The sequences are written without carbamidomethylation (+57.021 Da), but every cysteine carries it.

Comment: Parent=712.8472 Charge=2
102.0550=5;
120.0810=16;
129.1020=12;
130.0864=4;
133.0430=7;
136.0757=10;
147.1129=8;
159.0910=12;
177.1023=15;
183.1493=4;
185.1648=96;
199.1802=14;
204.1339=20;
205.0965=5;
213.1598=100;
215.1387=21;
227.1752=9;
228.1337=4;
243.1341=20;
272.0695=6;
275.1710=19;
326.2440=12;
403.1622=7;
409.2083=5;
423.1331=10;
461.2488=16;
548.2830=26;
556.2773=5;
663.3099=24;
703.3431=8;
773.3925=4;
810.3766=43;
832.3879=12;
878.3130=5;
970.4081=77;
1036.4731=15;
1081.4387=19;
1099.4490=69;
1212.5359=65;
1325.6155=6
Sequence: VLLECFDSWAGK
ID confidence: confident, 99%
Other contenders: none
Modified residues: only the fixed ones; Chemical formula: C65H97N15O19S; Theoretical neutral mass: 1423.6806 Da; Error: -0.5 ppm; Cleavages seen: 11 of 11; Protein: 7alpha-cephem-methoxylase P8 chain (SMACR_02342, A0A8S8ZXA4)
Peak assignments: 102.0550 is immonium E, 120.0810 is immonium F, 129.1020 is y1-H2O, 130.0864 is y1-NH3, 133.0430 is immonium C(cam), 147.1129 is y1, 159.0910 is immonium W, 185.1648 is a2, 199.1802 is internal LL-CO, 204.1339 is y2, 213.1598 is b2, 215.1387 is internal LE-CO, 227.1752 is internal LL, 243.1341 is internal LE, 275.1710 is y3, 326.2440 is b3, 403.1622 is internal LEC, 423.1331 is internal CFD, 461.2488 is y4, 548.2830 is y5, 663.3099 is y6, 810.3766 is y7, 970.4081 is y8, 1081.4387 is y9-H2O, 1099.4490 is y9, 1212.5359 is y10, 1325.6155 is y11

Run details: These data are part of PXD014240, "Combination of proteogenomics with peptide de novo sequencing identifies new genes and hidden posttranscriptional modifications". The sample is from Sordaria macrospora. The protease used was trypsin.